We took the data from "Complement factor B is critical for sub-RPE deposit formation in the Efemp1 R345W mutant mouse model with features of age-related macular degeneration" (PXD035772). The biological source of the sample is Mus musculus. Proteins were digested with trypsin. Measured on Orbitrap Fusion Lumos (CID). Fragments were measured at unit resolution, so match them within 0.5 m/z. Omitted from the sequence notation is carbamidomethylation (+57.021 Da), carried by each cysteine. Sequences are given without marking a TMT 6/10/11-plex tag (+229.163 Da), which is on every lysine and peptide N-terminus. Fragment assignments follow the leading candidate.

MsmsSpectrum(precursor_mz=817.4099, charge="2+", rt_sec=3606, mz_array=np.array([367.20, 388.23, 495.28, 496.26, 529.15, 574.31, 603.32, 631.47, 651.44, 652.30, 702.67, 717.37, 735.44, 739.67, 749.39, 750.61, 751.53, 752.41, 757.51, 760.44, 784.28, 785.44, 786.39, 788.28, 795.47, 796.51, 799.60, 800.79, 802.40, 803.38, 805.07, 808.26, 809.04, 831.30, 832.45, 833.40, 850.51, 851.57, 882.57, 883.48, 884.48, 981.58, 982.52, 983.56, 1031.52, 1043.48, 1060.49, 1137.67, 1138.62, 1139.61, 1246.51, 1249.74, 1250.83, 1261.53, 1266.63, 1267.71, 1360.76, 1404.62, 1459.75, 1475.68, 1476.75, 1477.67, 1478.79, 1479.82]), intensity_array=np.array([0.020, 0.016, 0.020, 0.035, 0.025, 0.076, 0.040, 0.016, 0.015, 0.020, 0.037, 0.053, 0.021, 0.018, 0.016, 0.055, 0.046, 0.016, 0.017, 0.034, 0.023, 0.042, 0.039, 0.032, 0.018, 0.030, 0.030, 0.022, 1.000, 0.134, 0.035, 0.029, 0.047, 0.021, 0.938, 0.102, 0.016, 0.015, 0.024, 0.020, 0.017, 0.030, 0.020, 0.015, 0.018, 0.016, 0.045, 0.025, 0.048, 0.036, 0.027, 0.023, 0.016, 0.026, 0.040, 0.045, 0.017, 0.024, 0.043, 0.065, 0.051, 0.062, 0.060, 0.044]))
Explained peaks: b2+ at 388.23, y4-NH3+ at 574.31, b4+ at 603.32, b5+ at 717.37, y6-NH3+ at 785.44, y6+ at 802.40, y6+ isotope at 803.38, b6+ at 832.45, b6+ isotope at 833.40, b8+ at 1043.48, y10+ at 1246.51, b9+ at 1261.53, b11+ at 1459.75
Leading candidate: GTSQNDPNW[Dioxidation]VVR
Confidence: 0.90
Molecular formula: C66[13C]4H109N20[15N]O24; Precursor mass error: -0.4 ppm; Share of listed intensity explained: 62%; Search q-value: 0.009; Protein match: Thrombospondin-1 (Thbs1, P35441); Location: 969-980; Organism: Mus musculus; Measured neutral mass: 1632.805 Da; Residues the ladder does not order: G1-T2, S3-Q4, P7-N8